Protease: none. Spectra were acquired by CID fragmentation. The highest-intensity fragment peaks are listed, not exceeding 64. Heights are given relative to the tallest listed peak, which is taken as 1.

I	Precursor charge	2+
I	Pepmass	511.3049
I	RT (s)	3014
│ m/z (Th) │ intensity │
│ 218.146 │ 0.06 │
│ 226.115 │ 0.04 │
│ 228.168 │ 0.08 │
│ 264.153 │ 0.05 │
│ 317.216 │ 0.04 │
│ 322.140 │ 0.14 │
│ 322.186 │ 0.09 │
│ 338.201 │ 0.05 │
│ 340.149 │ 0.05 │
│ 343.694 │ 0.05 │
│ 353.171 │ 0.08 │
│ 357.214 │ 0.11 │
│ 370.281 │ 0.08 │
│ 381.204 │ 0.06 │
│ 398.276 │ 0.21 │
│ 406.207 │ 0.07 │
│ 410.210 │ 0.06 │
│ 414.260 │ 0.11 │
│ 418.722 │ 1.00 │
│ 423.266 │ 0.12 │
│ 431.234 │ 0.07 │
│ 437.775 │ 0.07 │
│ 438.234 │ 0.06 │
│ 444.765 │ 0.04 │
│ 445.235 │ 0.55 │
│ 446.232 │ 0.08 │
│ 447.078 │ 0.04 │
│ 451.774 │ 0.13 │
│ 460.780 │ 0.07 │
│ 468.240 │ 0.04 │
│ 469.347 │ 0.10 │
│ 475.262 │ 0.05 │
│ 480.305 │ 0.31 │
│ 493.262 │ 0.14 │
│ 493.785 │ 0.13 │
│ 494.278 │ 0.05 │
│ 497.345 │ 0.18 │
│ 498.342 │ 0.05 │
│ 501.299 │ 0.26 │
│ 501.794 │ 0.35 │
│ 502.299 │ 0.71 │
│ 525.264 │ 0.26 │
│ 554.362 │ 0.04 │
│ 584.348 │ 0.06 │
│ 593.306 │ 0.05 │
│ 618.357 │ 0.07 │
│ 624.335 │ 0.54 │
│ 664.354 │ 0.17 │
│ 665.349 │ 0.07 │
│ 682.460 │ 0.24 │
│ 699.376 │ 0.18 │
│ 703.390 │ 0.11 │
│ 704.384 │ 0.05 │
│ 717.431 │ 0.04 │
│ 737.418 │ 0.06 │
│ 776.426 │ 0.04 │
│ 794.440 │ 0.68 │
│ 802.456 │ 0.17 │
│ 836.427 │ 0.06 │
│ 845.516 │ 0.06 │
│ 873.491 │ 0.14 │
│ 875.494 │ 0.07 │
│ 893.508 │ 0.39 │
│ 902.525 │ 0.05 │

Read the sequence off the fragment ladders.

The precursor sits at m/z 511.3049 with charge 2+, so the neutral mass is 1020.595 Da.

y fragments, read from the C-terminus, starting with one water and one proton (19.018):
y? 340.149: +321.131 = a gap, left open
y? 468.240: +128.091 = K
y? 525.264: +57.024 = G
y? 624.335: +99.071 = V
y? 737.418: +113.083 = L/I
y? 794.440: +57.022 = G
y? 893.508: +99.068 = V
The whole peptide (MH+) lies 128.09 above the last y ion, matching K

The b ions, taken from the N-terminus, build up from a proton (1.007):
b2 228.168: +227.161 = a gap, perhaps K + V
b4 398.276: +170.108 = a gap, perhaps A + V, or G + L/I
b5 497.345: +99.069 = V
b6 554.362: +57.017 = G
b7 682.460: +128.098 = K
b8 845.516: +163.056 = Y
Going from the last b ion to the whole peptide (MH+ minus water): 158.08 = a gap, perhaps A + S, or G + T

Reading, N- to C-terminus: KVGLVGKY<158.08> (unresolved stretches are given as masses). L stands for leucine or isoleucine, which have the same mass.

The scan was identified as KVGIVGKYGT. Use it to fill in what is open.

158.08 = GT (calculated 158.069)
Its calculated mass is 1020.597 Da, and the precursor gives 1020.595.

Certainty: 99%
Ions assigned: [(228.168, "b_2+"), (322.140, "y_3-H2O+"), (340.149, "y_3+"), (370.281, "a_4+"), (398.276, "b_4+"), (406.207, "int GKYG"), (414.260, "b_8-H2O++"), (423.266, "b_8++"), (451.774, "b_9++"), (468.240, "y_4+"), (469.347, "a_5+"), (497.345, "b_5+"), (502.299, "precursor-H2O++"), (525.264, "y_5+"), (554.362, "b_6+"), (624.335, "y_6+"), (682.460, "b_7+"), (737.418, "y_7+"), (776.426, "y_8-H2O+"), (794.440, "y_8+"), (845.516, "b_8+"), (875.494, "y_9-H2O+"), (893.508, "y_9+")]